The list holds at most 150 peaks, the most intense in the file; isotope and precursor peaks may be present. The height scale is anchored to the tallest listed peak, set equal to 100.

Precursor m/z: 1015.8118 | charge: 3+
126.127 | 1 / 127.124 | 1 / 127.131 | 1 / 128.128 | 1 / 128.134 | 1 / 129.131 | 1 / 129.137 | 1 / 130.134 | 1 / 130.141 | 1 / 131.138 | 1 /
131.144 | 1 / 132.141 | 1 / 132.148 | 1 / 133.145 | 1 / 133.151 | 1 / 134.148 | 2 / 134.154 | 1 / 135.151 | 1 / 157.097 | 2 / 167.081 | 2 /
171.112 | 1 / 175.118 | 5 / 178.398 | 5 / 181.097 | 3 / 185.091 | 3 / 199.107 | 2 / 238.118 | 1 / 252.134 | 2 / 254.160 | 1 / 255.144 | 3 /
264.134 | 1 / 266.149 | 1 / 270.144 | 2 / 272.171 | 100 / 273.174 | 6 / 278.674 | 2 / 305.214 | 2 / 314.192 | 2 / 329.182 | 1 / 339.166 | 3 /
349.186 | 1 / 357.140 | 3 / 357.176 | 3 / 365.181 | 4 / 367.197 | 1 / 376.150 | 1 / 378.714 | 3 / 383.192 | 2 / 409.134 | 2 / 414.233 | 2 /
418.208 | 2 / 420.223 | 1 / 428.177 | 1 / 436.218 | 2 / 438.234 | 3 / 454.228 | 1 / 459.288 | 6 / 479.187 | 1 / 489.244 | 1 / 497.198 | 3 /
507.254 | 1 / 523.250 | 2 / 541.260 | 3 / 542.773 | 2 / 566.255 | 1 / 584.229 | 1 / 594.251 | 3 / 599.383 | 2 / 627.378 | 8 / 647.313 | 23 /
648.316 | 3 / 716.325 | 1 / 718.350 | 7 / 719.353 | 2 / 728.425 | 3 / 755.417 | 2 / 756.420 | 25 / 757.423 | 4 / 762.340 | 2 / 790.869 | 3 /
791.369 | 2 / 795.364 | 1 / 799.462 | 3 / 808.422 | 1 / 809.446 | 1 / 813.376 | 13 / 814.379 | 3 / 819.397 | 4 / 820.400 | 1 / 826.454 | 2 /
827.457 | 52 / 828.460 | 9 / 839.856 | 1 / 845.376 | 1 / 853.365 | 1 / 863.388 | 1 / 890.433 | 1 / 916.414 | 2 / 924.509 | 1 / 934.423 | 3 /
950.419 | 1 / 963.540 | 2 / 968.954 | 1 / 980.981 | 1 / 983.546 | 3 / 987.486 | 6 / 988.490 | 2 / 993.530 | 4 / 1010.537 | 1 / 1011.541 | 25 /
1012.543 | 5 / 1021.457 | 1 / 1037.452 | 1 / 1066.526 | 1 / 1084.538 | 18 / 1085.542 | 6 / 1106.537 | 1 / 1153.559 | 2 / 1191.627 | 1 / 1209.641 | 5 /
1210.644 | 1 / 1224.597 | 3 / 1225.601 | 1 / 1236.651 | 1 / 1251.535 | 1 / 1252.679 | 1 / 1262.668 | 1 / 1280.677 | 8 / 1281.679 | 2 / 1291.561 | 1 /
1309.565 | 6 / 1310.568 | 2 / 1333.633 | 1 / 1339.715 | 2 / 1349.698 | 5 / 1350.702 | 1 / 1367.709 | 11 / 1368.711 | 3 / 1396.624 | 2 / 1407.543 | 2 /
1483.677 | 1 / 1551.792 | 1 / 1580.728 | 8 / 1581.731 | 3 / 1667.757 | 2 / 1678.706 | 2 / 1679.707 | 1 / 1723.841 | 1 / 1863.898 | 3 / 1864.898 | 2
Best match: [+304.2071]-PGPAEAPSPTASPSGDAS[+79.9663]PPATAPYDPR
Assignment confidence: 99%
Modifications: a TMTpro tag on the N-terminus and phosphorylation on S18
Chemical formula: C123[13C]7H199N32[15N]2O48P
Precursor mass error: +1.5 ppm
Intensity explained: 83%
Backbone bonds with an ion: 20 of 27
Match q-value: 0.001
From protein: Zinc finger CCCH domain-containing protein 4 (ZC3H4, Q9UPT8)
Protein positions: 1097-1124
Annotation:
- y2, 272.17
- b6, 827.46
- b5, 756.42
- b8, 1011.54
- y5, 647.31
- y10, 1084.54
- b12, 1367.71
- b6 13C, 828.46
- b4, 627.38
- b11, 1280.68
- y16-H3PO4, 1580.73
- y6, 718.35
- b2, 459.29
- y2 13C, 273.17
- y10 13C, 1085.54
- y9, 987.49
- y1, 175.12
- b10, 1209.64
- b8 13C, 1012.54
- b12-H2O, 1349.70
- y7, 819.40
- b8-H2O, 993.53
- b5 13C, 757.42
- int SPTA, 357.18
- a6, 799.46
- b12 13C, 1368.71
- y12-H3PO4, 1224.60
- y5 13C, 648.32
- int PSGD, 357.14
- b18-H3PO4, 1863.90
- y16-H3PO4 13C, 1581.73
- a5, 728.43
- y2-NH3, 255.14
- y16-H3PO4(2+), 790.87
- int PSPTAS, 541.26
- int PT-H2O, 181.10
- int PS, 185.09
- a8, 983.55
- int PPATA, 438.23
- int PTA-H2O, 252.13
- y10(2+), 542.77
- y11-H3PO4, 1153.56
- b11 13C, 1281.68
- a12, 1339.72
- int PS-CO, 157.10
- int PS-H2O, 167.08
- int PSPT, 383.19
- int PT, 199.11
- tag ion, 305.21
- y9 13C, 988.49
- a4, 599.38
- y6 13C, 719.35
- y17-H3PO4, 1667.76
- y16, 1678.71
- b18-H3PO4 13C, 1864.90
- reporter, 134.15
- int PTA, 270.14
- y16-H3PO4(2+) 13C, 791.37
- reporter, 129.13
- reporter, 134.15
- y8, 890.43
- y15-H3PO4, 1483.68
- b12-H2O 13C, 1350.70
- b7, 924.51
- int PPAT, 367.20
- b11-H2O, 1262.67
- reporter, 126.13
- a11, 1252.68
- reporter, 133.15
- reporter, 128.13
- b16, 1723.84
- reporter, 133.15
- y2-H2O, 254.16
- int PPA, 266.15
- reporter, 132.15
- reporter, 129.14
- reporter, 132.14
- b10 13C, 1210.64
- reporter, 131.14
- int PT-CO, 171.11
- b6-H2O, 809.45
- reporter, 130.14
- y7 13C, 820.40
- y11, 1251.54
- reporter, 127.13
- y16(2+), 839.86
- y12-H3PO4 13C, 1225.60
- b14, 1551.79
- reporter, 130.13
- y16 13C, 1679.71
- reporter, 131.14
- reporter, 127.12
- y10-H2O, 1066.53
- b10-H2O, 1191.63
- int PYD, 376.15
- int PSGDA, 428.18
- reporter, 128.13
- y20-H3PO4(2+), 968.95
- reporter, 135.15
- int PSPTA, 454.23

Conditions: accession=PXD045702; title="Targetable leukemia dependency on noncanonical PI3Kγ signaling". The sample was prepared from Homo sapiens. Conditions of this sample: extract: phosphopeptide enrichment (Fe-NTA). Proteins were subjected to digestion with trypsin. Spectra from Orbitrap Fusion Lumos, fragmentation method HCD.